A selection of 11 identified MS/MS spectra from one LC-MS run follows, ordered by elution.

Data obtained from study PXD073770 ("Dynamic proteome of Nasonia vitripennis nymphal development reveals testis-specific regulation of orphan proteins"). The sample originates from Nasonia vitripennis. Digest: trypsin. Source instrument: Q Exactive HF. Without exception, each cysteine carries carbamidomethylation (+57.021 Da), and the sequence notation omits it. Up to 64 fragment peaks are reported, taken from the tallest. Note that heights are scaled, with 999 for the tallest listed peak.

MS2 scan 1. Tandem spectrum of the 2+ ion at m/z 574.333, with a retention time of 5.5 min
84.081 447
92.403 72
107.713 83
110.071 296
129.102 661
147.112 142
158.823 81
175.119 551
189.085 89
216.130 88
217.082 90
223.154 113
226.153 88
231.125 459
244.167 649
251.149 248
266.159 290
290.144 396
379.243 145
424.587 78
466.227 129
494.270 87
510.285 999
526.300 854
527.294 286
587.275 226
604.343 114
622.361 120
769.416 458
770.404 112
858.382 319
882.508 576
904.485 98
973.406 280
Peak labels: 147.11 (y1) | 244.17 (y2) | 526.30 (y5) | 769.42 (y7) | 882.51 (y8) | 510.29 (y9(2+)) | 266.16 (b2) | 379.24 (b3) | 622.36 (b5) | 904.49 (b8) | 129.10 (y1-H2O) | 226.15 (y2-H2O) | 604.34 (b5-H2O) | 223.15 (HI-CO internal) | 251.15 (HI internal) | 494.27 (HIKD internal) | 84.08 (immonium K-NH3) | 110.07 (immonium H)
Interpretation: KHIKDPNAPK - 99%
Formula: C51H86N16O14
Explained intensity: 66%
Backbone bonds with an ion: 6 of 9
Stretches of unproven order: K4-D5, P6-A8

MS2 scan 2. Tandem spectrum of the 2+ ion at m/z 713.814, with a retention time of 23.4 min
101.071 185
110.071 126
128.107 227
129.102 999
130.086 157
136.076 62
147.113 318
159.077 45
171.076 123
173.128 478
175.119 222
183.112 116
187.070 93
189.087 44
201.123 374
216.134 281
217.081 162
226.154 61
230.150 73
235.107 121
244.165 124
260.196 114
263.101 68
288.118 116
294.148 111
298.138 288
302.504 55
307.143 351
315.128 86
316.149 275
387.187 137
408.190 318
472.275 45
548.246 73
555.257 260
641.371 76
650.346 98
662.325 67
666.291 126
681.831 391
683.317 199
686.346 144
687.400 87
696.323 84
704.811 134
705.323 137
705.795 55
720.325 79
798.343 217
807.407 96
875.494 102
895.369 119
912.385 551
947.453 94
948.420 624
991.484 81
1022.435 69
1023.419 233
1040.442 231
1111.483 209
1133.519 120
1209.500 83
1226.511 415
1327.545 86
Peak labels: 147.11 (y1) | 307.14 (y2) | 408.19 (y3) | 555.26 (y4) | 683.32 (y5) | 798.34 (y6) | 912.39 (y7) | 1040.44 (y8) | 1111.48 (y9) | 1226.51 (y10) | 1327.55 (y11) | 201.12 (b2) | 316.15 (b3) | 387.19 (b4) | 129.10 (y1-H2O) | 130.09 (y1-NH3) | 666.29 (y5-NH3) | 1022.44 (y8-H2O) | 1023.42 (y8-NH3) | 183.11 (b2-H2O) | 298.14 (b3-H2O) | 173.13 (a2) | 704.81 (prec-H2O(2+)) | 159.08 (DA-CO internal) | 187.07 (DA internal) | 189.09 (TD-CO internal) | 217.08 (TD internal) | 288.12 (TDA internal) | 315.13 (DAQ internal) | 101.07 (immonium Q)
Interpretation: VTDAQNDQFTCK - 99%
Formula: C58H91N17O23S
Explained intensity: 62%
Backbone bonds with an ion: 11 of 11
From protein: Talin-1 (A0A7M7H5R8)
Stretches of unproven order: none

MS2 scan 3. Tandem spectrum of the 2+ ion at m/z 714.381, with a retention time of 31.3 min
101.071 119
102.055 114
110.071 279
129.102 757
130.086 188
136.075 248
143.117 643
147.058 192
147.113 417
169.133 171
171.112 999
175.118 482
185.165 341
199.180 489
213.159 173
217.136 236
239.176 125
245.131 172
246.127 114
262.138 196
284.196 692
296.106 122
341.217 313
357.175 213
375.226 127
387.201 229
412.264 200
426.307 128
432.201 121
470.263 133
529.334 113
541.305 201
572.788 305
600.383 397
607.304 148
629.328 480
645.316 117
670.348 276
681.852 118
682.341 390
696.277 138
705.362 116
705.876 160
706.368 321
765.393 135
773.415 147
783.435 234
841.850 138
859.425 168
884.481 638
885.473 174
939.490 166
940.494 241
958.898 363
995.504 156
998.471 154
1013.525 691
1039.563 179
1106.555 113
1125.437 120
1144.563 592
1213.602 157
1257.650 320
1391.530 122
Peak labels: 147.11 (y1) | 412.26 (y3) | 541.31 (y4) | 670.35 (y5) | 783.44 (y6) | 884.48 (y7) | 1013.53 (y8) | 1144.56 (y9) | 572.79 (y9(2+)) | 1257.65 (y10) | 629.33 (y10(2+)) | 171.11 (b2) | 284.20 (b3) | 129.10 (y1-H2O) | 130.09 (y1-NH3) | 995.50 (y8-H2O) | 143.12 (a2) | 185.17 (VL-CO internal) | 213.16 (VL internal) | 217.14 (LM-CO internal) | 245.13 (LM internal) | 102.06 (immonium E) | 110.07 (immonium H)
Interpretation: AVLMETIEEHKK - 99%
Formula: C62H106N16O20S
Explained intensity: 53%
Backbone bonds with an ion: 9 of 11
From protein: Retinoid-inducible serine carboxypeptidase (A0A7M7Q0L0)
Stretches of unproven order: A1-V2, H10-K11

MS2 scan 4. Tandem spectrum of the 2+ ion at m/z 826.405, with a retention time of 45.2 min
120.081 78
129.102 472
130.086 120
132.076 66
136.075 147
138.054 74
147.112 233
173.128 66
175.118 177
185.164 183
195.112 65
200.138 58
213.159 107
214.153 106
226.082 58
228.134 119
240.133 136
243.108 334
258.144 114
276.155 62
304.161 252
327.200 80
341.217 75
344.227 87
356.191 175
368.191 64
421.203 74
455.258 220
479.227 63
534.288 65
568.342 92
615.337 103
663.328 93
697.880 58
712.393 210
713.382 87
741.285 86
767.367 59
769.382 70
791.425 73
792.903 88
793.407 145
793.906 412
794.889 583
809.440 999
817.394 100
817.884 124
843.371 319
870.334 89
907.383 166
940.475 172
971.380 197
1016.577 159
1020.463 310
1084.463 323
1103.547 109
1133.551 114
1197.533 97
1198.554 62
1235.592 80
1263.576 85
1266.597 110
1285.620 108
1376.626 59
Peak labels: 147.11 (y1) | 276.16 (y2) | 615.34 (y5) | 712.39 (y6) | 809.44 (y7) | 940.48 (y8) | 1103.55 (y9) | 1266.60 (y10) | 258.14 (b2) | 843.37 (b6) | 1263.58 (b10) | 129.10 (y1-H2O) | 130.09 (y1-NH3) | 791.43 (y7-H2O) | 240.13 (b2-H2O) | 368.19 (b3-H2O) | 1020.46 (b8-NH3) | 817.39 (prec-H2O(2+)) | 817.88 (prec-NH3(2+)) | 534.29 (PPPEL internal) | 136.08 (immonium Y)
Interpretation: KEQYYMPPPELEK - 99%
Formula: C76H114N16O23S
Explained intensity: 42%
Backbone bonds with an ion: 10 of 12
From protein: Sodium/potassium-transporting ATPase subunit beta-2 (100120521, A0A7M7G561)
Stretches of unproven order: K1-E2, P9-E10
Probably co-isolated: VINQILTEM[Oxidation]DGM[Oxidation]GAK (2+), giving 213.16 (b2) | 327.20 (b3) | 455.26 (b4) | 479.23 (y5) | 568.34 (b5) | 741.29 (y7) | 870.33 (y8) | 971.38 (y9) | 1084.46 (y10)

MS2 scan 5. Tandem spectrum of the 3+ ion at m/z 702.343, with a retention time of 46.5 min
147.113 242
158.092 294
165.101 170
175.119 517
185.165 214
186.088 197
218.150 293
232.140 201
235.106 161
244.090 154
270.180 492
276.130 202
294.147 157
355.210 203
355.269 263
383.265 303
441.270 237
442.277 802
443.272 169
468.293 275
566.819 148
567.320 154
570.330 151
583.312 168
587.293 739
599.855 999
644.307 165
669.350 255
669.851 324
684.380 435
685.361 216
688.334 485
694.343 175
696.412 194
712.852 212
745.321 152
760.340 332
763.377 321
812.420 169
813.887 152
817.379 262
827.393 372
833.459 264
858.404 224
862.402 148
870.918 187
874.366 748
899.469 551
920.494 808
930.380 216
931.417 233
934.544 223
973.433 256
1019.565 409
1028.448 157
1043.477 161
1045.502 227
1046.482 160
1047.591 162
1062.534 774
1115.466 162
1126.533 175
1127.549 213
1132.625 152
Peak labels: 175.12 (y1) | 232.14 (y2) | 442.28 (y4) | 570.33 (y5) | 684.38 (y6) | 899.47 (y8) | 1062.53 (y9) | 186.09 (b2) | 1043.48 (b9) | 1045.50 (y9-NH3) | 158.09 (a2) | 745.32 (PYQNQN internal)
Interpretation: NAPYQNQNIYSQNQPLGR - 90%
Formula: C90H137N29O30
Explained intensity: 24%
Backbone bonds with an ion: 8 of 17
Stretches of unproven order: N1-A2, P3-I9, S11-Q12, P15-L16

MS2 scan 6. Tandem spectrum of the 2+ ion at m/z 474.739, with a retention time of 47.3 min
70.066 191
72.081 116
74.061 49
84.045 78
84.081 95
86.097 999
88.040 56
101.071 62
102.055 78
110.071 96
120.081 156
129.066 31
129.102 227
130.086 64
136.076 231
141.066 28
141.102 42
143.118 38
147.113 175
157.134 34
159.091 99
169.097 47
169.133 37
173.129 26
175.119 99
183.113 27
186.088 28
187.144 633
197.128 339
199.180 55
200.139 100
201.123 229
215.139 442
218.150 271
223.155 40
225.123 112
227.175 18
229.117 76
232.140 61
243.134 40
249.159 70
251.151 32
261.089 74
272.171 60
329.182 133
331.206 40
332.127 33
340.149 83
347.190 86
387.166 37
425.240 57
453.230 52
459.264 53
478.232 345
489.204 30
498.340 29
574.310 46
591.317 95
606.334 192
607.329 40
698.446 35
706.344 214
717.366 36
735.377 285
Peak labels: 147.11 (y1) | 218.15 (y2) | 347.19 (y3) | 478.23 (y4) | 591.32 (y5) | 706.34 (y6) | 243.13 (b2) | 129.10 (y1-H2O) | 130.09 (y1-NH3) | 200.14 (y2-H2O) | 201.12 (y2-NH3) | 329.18 (y3-H2O) | 225.12 (b2-H2O) | 340.15 (b3-H2O) | 453.23 (b4-H2O) | 102.06 (a1) | 215.14 (a2) | 229.12 (LD internal) | 261.09 (ME internal) | 332.13 (MEA internal) | 489.20 (DIME internal) | 84.05 (immonium E-H2O) | 84.08 (immonium K-NH3) | 86.10 (immonium L/I) | 88.04 (immonium D)
Interpretation: ELDIMEAK - 99%
Formula: C40H69N9O15S
Explained intensity: 54%
Backbone bonds with an ion: 6 of 7
From protein: 26S proteasome non-ATPase regulatory subunit 2 (100121377, A0A7M7GEY0)
Stretches of unproven order: E1-L2
Probably co-isolated: TLEFQVGR (2+), giving 175.12 (y1) | 232.14 (y2) | 331.21 (y3) | 459.26 (y4) | 606.33 (y5) | 735.38 (y6)

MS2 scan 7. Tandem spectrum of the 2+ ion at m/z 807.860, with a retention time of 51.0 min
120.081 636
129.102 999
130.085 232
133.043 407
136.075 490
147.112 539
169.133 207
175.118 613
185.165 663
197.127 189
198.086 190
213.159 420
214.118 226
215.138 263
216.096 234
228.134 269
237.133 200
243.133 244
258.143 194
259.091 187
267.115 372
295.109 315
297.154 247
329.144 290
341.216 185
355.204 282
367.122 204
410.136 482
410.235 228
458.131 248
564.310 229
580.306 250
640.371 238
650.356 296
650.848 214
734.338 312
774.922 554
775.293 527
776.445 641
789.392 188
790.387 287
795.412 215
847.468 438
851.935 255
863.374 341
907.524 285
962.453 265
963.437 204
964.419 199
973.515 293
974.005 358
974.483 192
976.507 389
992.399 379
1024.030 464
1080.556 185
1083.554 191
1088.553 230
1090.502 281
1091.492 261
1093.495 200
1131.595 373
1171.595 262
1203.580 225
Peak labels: 147.11 (y1) | 580.31 (y5) | 847.47 (y8) | 976.51 (y9) | 259.09 (b2) | 129.10 (y1-H2O) | 130.09 (y1-NH3) | 258.14 (y2-NH3) | 734.34 (y13-H2O(2+)) | 458.13 (b4-H2O) | 120.08 (immonium F) | 133.04 (immonium C(cam)) | 136.08 (immonium Y)
Interpretation: EECGYEAPVSAFQK - 90%
Formula: C70H103N17O25S
Explained intensity: 26%
Backbone bonds with an ion: 5 of 13
From protein: Uridine diphosphate glucose pyrophosphatase NUDT14 (100117070, A0A7M7GBY6)
Stretches of unproven order: C3-Y5, A7-V9, S10-Q13

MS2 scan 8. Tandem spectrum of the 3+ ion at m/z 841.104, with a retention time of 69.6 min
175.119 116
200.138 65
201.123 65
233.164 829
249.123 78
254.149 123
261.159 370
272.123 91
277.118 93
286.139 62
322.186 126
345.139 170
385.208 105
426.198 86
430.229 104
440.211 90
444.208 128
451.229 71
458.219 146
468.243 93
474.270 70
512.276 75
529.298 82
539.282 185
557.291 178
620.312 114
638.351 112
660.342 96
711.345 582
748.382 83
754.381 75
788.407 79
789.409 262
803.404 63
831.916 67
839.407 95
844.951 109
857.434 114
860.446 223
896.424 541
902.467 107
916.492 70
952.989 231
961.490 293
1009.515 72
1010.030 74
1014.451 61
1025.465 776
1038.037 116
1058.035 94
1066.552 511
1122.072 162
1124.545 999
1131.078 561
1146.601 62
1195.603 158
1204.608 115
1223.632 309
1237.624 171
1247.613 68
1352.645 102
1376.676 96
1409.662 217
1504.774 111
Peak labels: 474.27 (y4) | 660.34 (y5) | 788.41 (y6) | 916.49 (y7) | 1146.60 (y9) | 1247.61 (y10) | 1376.68 (y11) | 1504.77 (y12) | 844.95 (y14(2+)) | 902.47 (y15(2+)) | 952.99 (y16(2+)) | 1009.52 (y17(2+)) | 1038.04 (y18(2+)) | 1066.55 (y19(2+)) | 1131.08 (y20(2+)) | 754.38 (y20(3+)) | 1204.61 (y21(2+)) | 261.16 (b2) | 803.40 (b15(2+)) | 1058.04 (y19-NH3(2+)) | 1122.07 (y20-H2O(2+)) | 1195.60 (y21-H2O(2+)) | 233.16 (a2)
Interpretation: LFEGGLTDAIKETTEKQWAQQK - 99%
Formula: C112H177N29O37
Explained intensity: 36%
Backbone bonds with an ion: 16 of 21
From protein: Troponin T (A0A7M7QA75)
Stretches of unproven order: A9-I10, T14-E15, A19-K22
Probably co-isolated: ASADIVYTAGIDDTLR (2+), giving 175.12 (y1) | 345.14 (b4) | 557.29 (b6) | 789.41 (y7) | 860.45 (y8) | 961.49 (y9) | 1223.63 (y11)

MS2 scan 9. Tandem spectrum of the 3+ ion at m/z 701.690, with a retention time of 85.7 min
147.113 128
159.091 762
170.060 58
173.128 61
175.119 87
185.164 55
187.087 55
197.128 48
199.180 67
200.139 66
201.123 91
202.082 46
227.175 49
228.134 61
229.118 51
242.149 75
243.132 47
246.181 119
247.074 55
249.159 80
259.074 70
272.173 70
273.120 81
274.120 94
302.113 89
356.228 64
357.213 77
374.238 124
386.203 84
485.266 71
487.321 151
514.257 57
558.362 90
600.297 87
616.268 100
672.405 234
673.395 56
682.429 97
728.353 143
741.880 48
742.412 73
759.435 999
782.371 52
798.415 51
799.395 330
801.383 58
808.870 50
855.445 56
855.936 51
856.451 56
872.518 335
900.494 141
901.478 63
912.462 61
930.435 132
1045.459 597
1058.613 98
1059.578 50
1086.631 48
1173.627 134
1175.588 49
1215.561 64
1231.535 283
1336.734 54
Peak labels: 147.11 (y1) | 246.18 (y2) | 374.24 (y3) | 487.32 (y4) | 558.36 (y5) | 672.41 (y6) | 759.44 (y7) | 872.52 (y8) | 1058.61 (y9) | 1173.63 (y10) | 485.27 (b5) | 600.30 (b6) | 728.35 (b7) | 799.40 (b8) | 930.44 (b9) | 1045.46 (b10) | 1231.54 (b11) | 616.27 (b11(2+)) | 808.87 (b15(2+)) | 356.23 (y3-H2O) | 357.21 (y3-NH3) | 742.41 (y7-NH3) | 801.38 (y14-NH3(2+)) | 782.37 (b8-NH3) | 173.13 (LS-CO internal) | 200.14 (QV-CO internal) | 201.12 (LS internal) | 202.08 (SN internal) | 228.13 (QV internal) | 229.12 (LD internal) | 242.15 (LQ internal) | 247.07 (MD internal) | 273.12 (SNA internal) | 274.12 (DW-CO internal) | 302.11 (DW internal) | 386.20 (LSNA internal) | 159.09 (immonium W)
Interpretation: KGEGLDQAMDWLSNALQVK - 99%
Formula: C91H147N25O30S
Explained intensity: 78%
Backbone bonds with an ion: 14 of 18
From protein: ADP-ribosylation factor-like protein 1 (100114707, A0A7M7G224)
Stretches of unproven order: K1-L5

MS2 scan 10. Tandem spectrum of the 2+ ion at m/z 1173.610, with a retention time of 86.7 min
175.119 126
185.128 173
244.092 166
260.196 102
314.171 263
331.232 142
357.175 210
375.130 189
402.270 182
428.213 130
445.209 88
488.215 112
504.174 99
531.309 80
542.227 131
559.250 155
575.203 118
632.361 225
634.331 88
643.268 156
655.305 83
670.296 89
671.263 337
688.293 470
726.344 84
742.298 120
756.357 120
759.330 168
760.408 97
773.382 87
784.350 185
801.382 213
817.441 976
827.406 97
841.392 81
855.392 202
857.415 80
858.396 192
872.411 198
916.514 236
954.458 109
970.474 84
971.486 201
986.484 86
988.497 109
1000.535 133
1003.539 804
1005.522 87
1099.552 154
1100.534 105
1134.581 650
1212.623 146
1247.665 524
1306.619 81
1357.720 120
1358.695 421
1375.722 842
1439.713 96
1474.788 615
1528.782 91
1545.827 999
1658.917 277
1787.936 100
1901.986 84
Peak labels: 260.20 (y2) | 331.23 (y3) | 402.27 (y4) | 531.31 (y5) | 632.36 (y6) | 760.41 (y7) | 817.44 (y8) | 916.51 (y9) | 1003.54 (y10) | 1134.58 (y11) | 1247.67 (y12) | 1375.72 (y13) | 1474.79 (y14) | 1545.83 (y15) | 1658.92 (y16) | 1787.94 (y17) | 1901.99 (y18) | 185.13 (b2) | 314.17 (b3) | 445.21 (b4) | 559.25 (b5) | 688.29 (b6) | 801.38 (b7) | 872.41 (b8) | 971.49 (b9) | 1099.55 (b10) | 1212.62 (b11) | 1357.72 (y13-H2O) | 1358.70 (y13-NH3) | 1528.78 (y15-NH3) | 542.23 (b5-NH3) | 670.30 (b6-H2O) | 671.26 (b6-NH3) | 784.35 (b7-NH3) | 855.39 (b8-NH3) | 954.46 (b9-NH3) | 773.38 (a7) | 244.09 (NE internal) | 357.18 (NEI internal) | 375.13 (EMN internal) | 428.21 (NEIA internal) | 488.22 (MNEI internal) | 504.17 (EMNE internal)
Interpretation: LAEMNEIAVQLMSVGQTEAALK - 99%
Formula: C100H172N26O34S2
Explained intensity: 84%
Backbone bonds with an ion: 19 of 21
Stretches of unproven order: L1-A2, L21-K22

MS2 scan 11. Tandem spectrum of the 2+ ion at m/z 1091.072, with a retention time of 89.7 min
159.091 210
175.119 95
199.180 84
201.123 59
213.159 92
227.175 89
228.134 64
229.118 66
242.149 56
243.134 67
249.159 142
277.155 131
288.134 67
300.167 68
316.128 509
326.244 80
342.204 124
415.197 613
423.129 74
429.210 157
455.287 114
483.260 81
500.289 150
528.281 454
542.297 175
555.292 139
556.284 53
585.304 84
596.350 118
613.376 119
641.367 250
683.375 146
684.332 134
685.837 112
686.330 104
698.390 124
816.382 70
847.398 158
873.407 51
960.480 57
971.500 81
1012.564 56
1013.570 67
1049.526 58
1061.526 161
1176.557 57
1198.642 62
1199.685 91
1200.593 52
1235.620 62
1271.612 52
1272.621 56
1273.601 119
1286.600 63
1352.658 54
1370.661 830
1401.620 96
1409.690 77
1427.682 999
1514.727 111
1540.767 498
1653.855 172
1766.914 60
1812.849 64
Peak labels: 555.29 (y5) | 684.33 (y6) | 847.40 (y7) | 960.48 (y8) | 1061.53 (y9) | 1176.56 (y10) | 1273.60 (y11) | 1370.66 (y12) | 685.84 (y12(2+)) | 1427.68 (y13) | 1540.77 (y14) | 1653.86 (y15) | 316.13 (b2) | 415.20 (b3) | 528.28 (b4) | 641.37 (b5) | 277.16 (y2-NH3) | 1352.66 (y12-H2O) | 288.13 (a2) | 500.29 (a4) | 199.18 (LI-CO internal) | 201.12 (EV-CO internal) | 213.16 (VL internal) | 227.18 (LI internal) | 229.12 (EV internal) | 326.24 (VLI internal) | 342.20 (EVL internal) | 455.29 (EVLI internal) | 159.09 (immonium W)
Interpretation: WEVLIIGPPDTLYEGGFFK - 99%
Formula: C107H153N21O28
Explained intensity: 69%
Backbone bonds with an ion: 13 of 18
From protein: E2 ubiquitin-conjugating enzyme (100120247, A0A7M7G8N2)
Stretches of unproven order: W1-E2, G15-K19